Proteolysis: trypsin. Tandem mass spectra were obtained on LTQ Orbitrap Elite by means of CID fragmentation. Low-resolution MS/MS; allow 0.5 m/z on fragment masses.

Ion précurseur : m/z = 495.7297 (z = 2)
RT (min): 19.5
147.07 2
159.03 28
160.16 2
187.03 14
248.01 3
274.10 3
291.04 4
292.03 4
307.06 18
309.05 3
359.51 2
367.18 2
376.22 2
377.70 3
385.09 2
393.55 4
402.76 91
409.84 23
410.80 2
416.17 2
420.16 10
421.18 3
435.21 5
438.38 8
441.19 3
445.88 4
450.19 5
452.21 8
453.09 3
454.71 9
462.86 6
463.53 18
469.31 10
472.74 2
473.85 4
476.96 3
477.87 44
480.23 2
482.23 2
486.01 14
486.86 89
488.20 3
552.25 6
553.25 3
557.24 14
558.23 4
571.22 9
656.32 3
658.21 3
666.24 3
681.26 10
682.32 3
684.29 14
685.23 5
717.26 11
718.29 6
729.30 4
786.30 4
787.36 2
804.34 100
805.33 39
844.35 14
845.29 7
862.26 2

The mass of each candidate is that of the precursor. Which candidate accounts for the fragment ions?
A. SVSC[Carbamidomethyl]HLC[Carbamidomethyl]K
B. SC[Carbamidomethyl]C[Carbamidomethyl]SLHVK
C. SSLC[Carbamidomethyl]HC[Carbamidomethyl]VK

The peptide is SVSC[Carbamidomethyl]HLC[Carbamidomethyl]K (A).

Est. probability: 0.99
Fragment ions: y1 at 147.07; y2 at 307.06; y3 at 420.16; y4 at 557.24; y5 at 717.26; y6 at 804.34; y6++ at 402.76; y7++ at 452.21; b2 at 187.03; b3 at 274.10; b5 at 571.22; b6 at 684.29; b7 at 844.35; y6-H2O at 786.30; b4-H2O at 416.17; b6-H2O at 666.24; a2 at 159.03; a6 at 656.32; precursor-H2O++ at 486.86; y3 M+1 at 421.18; y4 M+1 at 558.23; b6 M+1 at 685.23; y5 M+1 at 718.29; y6 M+1 at 805.33; b7 M+1 at 845.29